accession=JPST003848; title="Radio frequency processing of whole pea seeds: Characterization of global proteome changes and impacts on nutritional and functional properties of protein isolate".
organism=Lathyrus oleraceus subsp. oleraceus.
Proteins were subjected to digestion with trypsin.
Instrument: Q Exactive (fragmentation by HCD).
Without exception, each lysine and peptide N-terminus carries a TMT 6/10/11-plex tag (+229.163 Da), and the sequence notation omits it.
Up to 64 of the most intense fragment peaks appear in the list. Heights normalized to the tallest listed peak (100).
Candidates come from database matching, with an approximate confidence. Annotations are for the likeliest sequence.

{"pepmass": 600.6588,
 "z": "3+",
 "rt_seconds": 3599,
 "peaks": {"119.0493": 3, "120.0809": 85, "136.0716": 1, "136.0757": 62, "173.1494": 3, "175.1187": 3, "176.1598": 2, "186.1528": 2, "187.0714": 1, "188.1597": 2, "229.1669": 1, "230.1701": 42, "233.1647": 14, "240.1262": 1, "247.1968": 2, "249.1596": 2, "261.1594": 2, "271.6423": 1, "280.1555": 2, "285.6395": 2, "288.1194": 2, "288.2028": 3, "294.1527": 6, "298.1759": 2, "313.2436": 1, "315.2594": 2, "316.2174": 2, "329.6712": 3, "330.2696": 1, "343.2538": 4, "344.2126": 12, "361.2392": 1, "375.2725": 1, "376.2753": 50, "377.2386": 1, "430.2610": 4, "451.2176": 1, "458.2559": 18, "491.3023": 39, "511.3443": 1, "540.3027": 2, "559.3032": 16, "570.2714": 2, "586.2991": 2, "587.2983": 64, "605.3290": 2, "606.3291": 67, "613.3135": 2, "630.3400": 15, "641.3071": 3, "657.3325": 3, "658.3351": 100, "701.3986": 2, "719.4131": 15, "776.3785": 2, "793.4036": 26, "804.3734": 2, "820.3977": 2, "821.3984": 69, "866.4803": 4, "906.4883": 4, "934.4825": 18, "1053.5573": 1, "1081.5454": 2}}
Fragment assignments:
376.2753,y1 +K
491.3023,y2 +D
606.3291,y3 +N(+0.98)
719.4131,y4 +I
866.4803,y5 +F
344.2126,b1 +N
458.2559,b2 +N
587.2983,b3 +E
658.3351,b4 +A
821.3984,b5 +Y
934.4825,b6 +L
1081.5454,b7 +F
701.3986,y4-H2O
570.2714,b3-NH3
641.3071,b4-NH3
804.3734,b5-NH3
316.2174,a1
430.2610,a2
559.3032,a3
630.3400,a4
793.4036,a5
906.4883,a6
1053.5573,a7
233.1647,LF-CO internal
261.1594,LF internal
120.0809,immonium F
136.0757,immonium Y
230.1701,tag ion
Candidate peptides:
1) NNEAYLFIN(+0.98)DK	very strong
PTMs: deamidation on N9
Molecular formula: C76[13C]8H128N16[15N]2O25
Error: +2.1 ppm
Intensity explained: 91%
Cleavages seen: 10 of 10
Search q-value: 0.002
Precursor neutral mass: 1798.955 Da